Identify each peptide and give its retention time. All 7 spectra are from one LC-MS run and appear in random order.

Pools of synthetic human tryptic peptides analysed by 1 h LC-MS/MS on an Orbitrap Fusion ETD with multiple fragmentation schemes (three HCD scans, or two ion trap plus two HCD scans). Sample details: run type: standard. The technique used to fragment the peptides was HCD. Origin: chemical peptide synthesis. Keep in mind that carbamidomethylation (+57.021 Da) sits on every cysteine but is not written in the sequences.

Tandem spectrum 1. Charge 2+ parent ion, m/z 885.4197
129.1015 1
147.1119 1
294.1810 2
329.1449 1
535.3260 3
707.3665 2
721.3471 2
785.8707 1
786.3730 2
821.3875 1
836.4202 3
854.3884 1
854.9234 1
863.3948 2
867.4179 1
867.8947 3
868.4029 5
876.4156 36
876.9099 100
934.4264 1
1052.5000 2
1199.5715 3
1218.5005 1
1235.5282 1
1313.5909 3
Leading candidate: QAEKNFTDEGDQLFK (0.99)
Fragment ions: 129.1015 [y1-H2O], 147.1119 [y1], 294.1810 [y2], 329.1449 [b3], 535.3260 [y4], 707.3665 [y6], 721.3471 [y12++], 785.8707 [y13++], 786.3730 [y13++ M+1], 821.3875 [y14++], 836.4202 [y7], 876.4156 [precursor-H2O++], 876.9099 [precursor-NH3++], 934.4264 [b8], 1052.5000 [y9], 1199.5715 [y10], 1218.5005 [b11-NH3], 1235.5282 [b11], 1313.5909 [y11]
RT: 32.9 min

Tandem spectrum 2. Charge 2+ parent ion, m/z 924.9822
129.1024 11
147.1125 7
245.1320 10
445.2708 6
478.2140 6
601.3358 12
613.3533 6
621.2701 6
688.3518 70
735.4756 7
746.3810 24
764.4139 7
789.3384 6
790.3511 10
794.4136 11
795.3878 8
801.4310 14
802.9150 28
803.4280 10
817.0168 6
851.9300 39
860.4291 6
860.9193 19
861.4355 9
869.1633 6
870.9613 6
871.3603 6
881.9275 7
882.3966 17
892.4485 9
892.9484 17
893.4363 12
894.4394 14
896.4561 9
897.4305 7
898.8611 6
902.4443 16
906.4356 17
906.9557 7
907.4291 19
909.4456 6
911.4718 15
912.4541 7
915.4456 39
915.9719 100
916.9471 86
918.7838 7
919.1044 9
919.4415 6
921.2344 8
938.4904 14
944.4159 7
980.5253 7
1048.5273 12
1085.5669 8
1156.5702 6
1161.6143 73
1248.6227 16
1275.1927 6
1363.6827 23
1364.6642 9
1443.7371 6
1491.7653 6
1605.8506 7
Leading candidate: LMIKDYFHIPLSEDK (0.99)
Fragment ions: 129.1024 [y1-H2O], 147.1125 [y1], 245.1320 [b2], 478.2140 [y4], 601.3358 [b5], 688.3518 [y6], 746.3810 [y12++], 764.4139 [b6], 794.4136 [b13++], 801.4310 [y7], 802.9150 [y13++], 851.9300 [b14++], 894.4394 [b7-NH3], 911.4718 [b7], 915.9719 [precursor-H2O++], 938.4904 [y8], 1048.5273 [b8], 1085.5669 [y9], 1161.6143 [b9], 1248.6227 [y10], 1491.7653 [y12]
RT: 44.7 min

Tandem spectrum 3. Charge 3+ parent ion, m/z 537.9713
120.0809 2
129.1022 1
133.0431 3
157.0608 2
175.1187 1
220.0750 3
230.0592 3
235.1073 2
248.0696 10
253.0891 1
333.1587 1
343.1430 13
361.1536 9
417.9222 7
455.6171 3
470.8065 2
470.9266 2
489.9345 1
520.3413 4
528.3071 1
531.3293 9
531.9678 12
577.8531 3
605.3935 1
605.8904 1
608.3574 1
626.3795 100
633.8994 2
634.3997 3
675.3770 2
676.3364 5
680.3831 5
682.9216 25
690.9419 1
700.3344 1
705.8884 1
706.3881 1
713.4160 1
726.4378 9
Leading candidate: CSLPDVLGVAGLVRR (0.99)
Fragment ions: 133.0431 [a1], 175.1187 [y1], 220.0750 [a2], 230.0592 [b2-H2O], 248.0696 [b2], 333.1587 [a3], 343.1430 [b3-H2O], 361.1536 [b3], 417.9222 [y12+++], 455.6171 [y13+++], 470.8065 [y9++], 520.3413 [y10++], 531.9678 [precursor-H2O+++], 577.8531 [y11++], 626.3795 [y12++], 682.9216 [y13++], 726.4378 [y14++]
RT: 48.3 min

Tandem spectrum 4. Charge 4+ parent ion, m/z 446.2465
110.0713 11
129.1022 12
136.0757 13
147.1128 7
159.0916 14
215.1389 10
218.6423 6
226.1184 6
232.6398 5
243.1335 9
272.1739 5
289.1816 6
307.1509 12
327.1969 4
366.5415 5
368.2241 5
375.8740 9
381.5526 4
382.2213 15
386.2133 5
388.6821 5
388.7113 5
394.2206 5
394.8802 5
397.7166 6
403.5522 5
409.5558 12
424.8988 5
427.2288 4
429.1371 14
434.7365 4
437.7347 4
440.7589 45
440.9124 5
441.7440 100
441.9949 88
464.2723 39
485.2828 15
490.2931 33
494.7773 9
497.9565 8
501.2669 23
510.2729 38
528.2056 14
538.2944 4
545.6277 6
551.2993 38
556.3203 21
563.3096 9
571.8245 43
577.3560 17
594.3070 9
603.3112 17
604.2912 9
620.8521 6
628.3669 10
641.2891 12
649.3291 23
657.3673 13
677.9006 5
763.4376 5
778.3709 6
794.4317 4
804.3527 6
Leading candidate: ARVHIWPQHTAVNPR (0.99)
Fragment ions: 110.0713 [imm H], 159.0916 [imm W], 226.1184 [int PQ], 232.6398 [b4++], 272.1739 [y2], 289.1816 [b5++], 375.8740 [b9+++], 382.2213 [b6++], 386.2133 [y3], 388.7113 [y7-H2O++], 397.7166 [y7++], 409.5558 [b10+++], 441.7440 [precursor-H2O++++], 441.9949 [precursor-NH3++++], 464.2723 [b4], 485.2828 [y4], 494.7773 [b8++], 501.2669 [y9-H2O++], 510.2729 [y9++], 556.3203 [y5], 563.3096 [b9++], 577.3560 [b5], 594.3070 [y10-H2O++], 603.3112 [y10++], 657.3673 [y6], 763.4376 [b6], 794.4317 [y7]
RT: 22.1 min

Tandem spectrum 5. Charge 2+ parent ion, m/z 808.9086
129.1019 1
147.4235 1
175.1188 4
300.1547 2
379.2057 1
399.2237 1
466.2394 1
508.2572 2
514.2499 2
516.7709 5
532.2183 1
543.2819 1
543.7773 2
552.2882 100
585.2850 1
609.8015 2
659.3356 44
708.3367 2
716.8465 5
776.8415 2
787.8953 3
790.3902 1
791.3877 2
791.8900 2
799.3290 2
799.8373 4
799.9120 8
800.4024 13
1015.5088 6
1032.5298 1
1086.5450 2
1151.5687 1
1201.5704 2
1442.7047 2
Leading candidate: LADVDAPQQGRSGFR (0.99)
Fragment ions: 175.1188 [y1], 300.1547 [b3], 379.2057 [y3], 399.2237 [b4], 466.2394 [y4], 508.2572 [y9-NH3++], 514.2499 [b5], 516.7709 [y9++], 543.2819 [y10-H2O++], 543.7773 [y10-NH3++], 552.2882 [y10++], 585.2850 [b6], 609.8015 [y11++], 659.3356 [y12++], 708.3367 [y13-NH3++], 716.8465 [y13++], 790.3902 [y7-NH3], 799.9120 [precursor-H2O++], 800.4024 [precursor-NH3++], 1015.5088 [y9-NH3], 1032.5298 [y9], 1086.5450 [y10-NH3], 1151.5687 [b11], 1201.5704 [y11-NH3], 1442.7047 [b14]
RT: 23.0 min

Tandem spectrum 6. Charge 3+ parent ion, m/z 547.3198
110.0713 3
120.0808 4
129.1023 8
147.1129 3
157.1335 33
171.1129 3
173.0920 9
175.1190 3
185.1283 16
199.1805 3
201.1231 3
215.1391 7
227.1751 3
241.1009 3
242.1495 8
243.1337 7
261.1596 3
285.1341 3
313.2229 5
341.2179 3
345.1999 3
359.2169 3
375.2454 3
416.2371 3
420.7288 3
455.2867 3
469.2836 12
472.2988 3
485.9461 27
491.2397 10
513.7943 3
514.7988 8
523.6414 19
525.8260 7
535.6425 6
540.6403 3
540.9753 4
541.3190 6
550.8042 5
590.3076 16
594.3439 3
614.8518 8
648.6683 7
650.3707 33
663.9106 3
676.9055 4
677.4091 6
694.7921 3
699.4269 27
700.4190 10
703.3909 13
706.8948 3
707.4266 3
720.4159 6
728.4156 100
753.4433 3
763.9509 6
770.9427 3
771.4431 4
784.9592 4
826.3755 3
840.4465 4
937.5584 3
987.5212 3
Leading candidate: ALGVAKLFHLVCGVR (0.99)
Fragment ions: 110.0713 [imm H], 120.0808 [imm F], 157.1335 [a2], 171.1129 [int LG], 175.1190 [y1], 185.1283 [b2], 242.1495 [b3], 261.1596 [int LF], 285.1341 [int FH], 313.2229 [a4], 341.2179 [b4], 420.7288 [y7++], 469.2836 [b9++], 485.9461 [y13+++], 491.2397 [y4], 523.6414 [y14+++], 525.8260 [b10++], 541.3190 [precursor-H2O+++], 550.8042 [y9++], 590.3076 [y5], 614.8518 [y10++], 650.3707 [y11++], 703.3909 [y6], 728.4156 [y13++], 784.9592 [y14++], 840.4465 [y7], 937.5584 [b9], 987.5212 [y8]
RT: 45.9 min

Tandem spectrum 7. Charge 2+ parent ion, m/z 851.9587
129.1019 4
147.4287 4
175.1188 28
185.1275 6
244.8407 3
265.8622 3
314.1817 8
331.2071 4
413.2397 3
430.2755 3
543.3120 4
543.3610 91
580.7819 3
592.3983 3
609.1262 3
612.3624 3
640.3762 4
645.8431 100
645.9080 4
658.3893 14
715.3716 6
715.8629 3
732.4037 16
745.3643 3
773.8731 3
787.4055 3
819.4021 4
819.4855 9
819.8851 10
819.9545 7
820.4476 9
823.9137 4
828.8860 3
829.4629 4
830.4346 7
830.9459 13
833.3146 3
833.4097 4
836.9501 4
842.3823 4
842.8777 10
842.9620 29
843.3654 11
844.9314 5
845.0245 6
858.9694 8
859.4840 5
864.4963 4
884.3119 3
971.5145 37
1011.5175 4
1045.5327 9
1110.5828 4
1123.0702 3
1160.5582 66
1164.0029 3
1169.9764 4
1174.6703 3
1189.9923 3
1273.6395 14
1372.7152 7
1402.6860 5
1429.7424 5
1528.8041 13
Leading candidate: IAVEYRPSEDIVGVR (0.99)
Fragment ions: 175.1188 [y1], 185.1275 [b2], 314.1817 [y3-NH3], 331.2071 [y3], 413.2397 [b4], 430.2755 [y4], 543.3610 [y5], 580.7819 [b10++], 640.3762 [y6-H2O], 645.8431 [y11++], 658.3893 [y6], 715.3716 [b13++], 732.4037 [b6], 829.4629 [b7], 842.9620 [precursor-H2O++], 971.5145 [y9], 1045.5327 [b9], 1110.5828 [y10-NH3], 1160.5582 [b10], 1273.6395 [b11], 1372.7152 [b12], 1402.6860 [y12-NH3], 1429.7424 [b13], 1528.8041 [b14]
RT: 34.1 min